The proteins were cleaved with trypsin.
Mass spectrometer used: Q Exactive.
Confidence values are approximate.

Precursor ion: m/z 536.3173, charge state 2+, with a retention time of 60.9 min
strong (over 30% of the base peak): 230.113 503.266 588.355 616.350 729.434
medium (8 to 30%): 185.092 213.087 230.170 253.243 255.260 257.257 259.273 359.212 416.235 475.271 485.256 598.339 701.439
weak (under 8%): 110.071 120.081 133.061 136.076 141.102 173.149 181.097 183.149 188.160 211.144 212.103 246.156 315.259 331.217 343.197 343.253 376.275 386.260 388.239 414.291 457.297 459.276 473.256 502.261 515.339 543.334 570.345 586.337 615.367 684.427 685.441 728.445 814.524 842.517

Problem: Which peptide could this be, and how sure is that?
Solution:
- [TMT6plex]-EGSLLLPN - 99%

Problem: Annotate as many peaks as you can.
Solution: 133.061 [y1], 230.113 [y2], 343.197 [y3], 359.212 [b1], 416.235 [b2], 503.266 [b3], 616.350 [b4], 729.434 [b5], 842.517 [b6], 212.103 [y2-H2O], 213.087 [y2-NH3], 485.256 [b3-H2O], 598.339 [b4-H2O], 331.217 [a1], 388.239 [a2], 475.271 [a3], 588.355 [a4], 701.439 [a5], 814.524 [a6], 183.149 [int(LP-CO)], 211.144 [int(LP)], 230.170 [tag ion]

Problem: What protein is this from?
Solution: Vicilin, 14 kDa component (P02856, Pisum sativum), residues 83 to 90 (shared; other genes: 6).

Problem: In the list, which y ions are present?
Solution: y1, y2 and y3.

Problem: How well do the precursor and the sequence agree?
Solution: The mass error is +2.4 ppm, as the calculated m/z is 536.3160.

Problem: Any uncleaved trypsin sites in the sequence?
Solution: There are none.